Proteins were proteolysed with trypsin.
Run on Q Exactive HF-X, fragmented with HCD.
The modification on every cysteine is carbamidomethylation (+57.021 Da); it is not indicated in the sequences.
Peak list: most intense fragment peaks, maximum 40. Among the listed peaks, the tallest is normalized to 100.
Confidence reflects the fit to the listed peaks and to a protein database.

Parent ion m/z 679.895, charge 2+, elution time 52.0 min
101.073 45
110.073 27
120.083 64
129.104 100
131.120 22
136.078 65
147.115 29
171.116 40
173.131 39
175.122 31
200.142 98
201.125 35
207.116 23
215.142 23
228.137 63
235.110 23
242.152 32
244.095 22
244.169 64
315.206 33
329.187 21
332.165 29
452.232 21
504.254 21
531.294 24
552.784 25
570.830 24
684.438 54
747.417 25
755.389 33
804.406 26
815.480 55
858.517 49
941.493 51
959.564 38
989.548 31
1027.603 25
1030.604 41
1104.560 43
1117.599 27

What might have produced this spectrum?
KLQLEGLFDAPK (high, 90%)

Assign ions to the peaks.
[(147.115, "y1"), (244.169, "y2"), (315.206, "y3"), (747.417, "y7"), (989.548, "y9"), (1117.599, "y10"), (129.104, "y1-H2O"), (101.073, "immonium Q"), (120.083, "immonium F")]
Looks chimeric with: SLQATGLEVTAIR (2+, m/z 679.89): y1 175.122, b2 201.125, b3 329.187, y8 858.517, y9 959.564, y10 1030.604